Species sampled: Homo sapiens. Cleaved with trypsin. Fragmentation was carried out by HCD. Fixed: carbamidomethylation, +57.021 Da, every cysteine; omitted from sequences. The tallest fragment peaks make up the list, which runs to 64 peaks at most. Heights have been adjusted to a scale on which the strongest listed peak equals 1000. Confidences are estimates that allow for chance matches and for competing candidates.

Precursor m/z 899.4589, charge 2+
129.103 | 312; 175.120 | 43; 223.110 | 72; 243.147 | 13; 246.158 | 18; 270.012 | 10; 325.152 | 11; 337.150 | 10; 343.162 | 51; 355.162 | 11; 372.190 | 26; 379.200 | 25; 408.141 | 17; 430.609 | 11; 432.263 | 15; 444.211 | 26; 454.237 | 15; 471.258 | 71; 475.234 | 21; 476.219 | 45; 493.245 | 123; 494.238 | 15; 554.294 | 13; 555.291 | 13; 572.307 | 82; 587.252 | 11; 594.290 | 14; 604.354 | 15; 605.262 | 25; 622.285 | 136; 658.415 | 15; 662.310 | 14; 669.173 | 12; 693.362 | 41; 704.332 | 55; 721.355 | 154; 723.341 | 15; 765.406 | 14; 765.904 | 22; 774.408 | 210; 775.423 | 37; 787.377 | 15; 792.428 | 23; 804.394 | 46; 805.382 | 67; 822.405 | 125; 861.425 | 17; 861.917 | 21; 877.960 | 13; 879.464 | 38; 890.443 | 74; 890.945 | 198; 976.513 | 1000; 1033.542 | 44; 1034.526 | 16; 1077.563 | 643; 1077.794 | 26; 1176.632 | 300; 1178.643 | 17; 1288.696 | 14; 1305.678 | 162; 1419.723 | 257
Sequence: SYKNEVTPSSTTASVAR - secure
Molecular formula: C75H124N22O29; Calculated monoisotopic mass: 1796.8905 Da; Precursor error: +7.1 ppm; Explained intensity: 84%; Bond coverage: 12 of 16; Organism: Homo sapiens
Labelled peaks:
m/z 976.513: y10
m/z 1077.563: y11
m/z 1176.632: y12
m/z 1419.723: y14
m/z 774.408: y15 2+
m/z 890.945: precursor-NH3 2+
m/z 1305.678: y13
m/z 721.355: b6
m/z 622.285: b5
m/z 822.405: b7
m/z 493.245: b4
m/z 890.443: precursor-H2O 2+
m/z 223.110: a2
m/z 471.258: KNEV internal
m/z 805.382: b7-NH3
m/z 704.332: b6-NH3
m/z 343.162: NEV internal
m/z 804.394: b7-H2O
m/z 476.219: b4-NH3
m/z 175.120: y1
m/z 693.362: a6
m/z 879.464: y9
m/z 444.211: NEVT internal
m/z 372.190: KNE internal
m/z 605.262: b5-NH3
m/z 379.200: b3
m/z 792.428: y8
m/z 765.904: y15-NH3 2+
m/z 475.234: b4-H2O
m/z 246.158: y2
m/z 604.354: y6
m/z 432.263: y4
m/z 594.290: a5
m/z 765.406: y15-H2O 2+
m/z 243.147: KN internal
m/z 325.152: NEV-H2O internal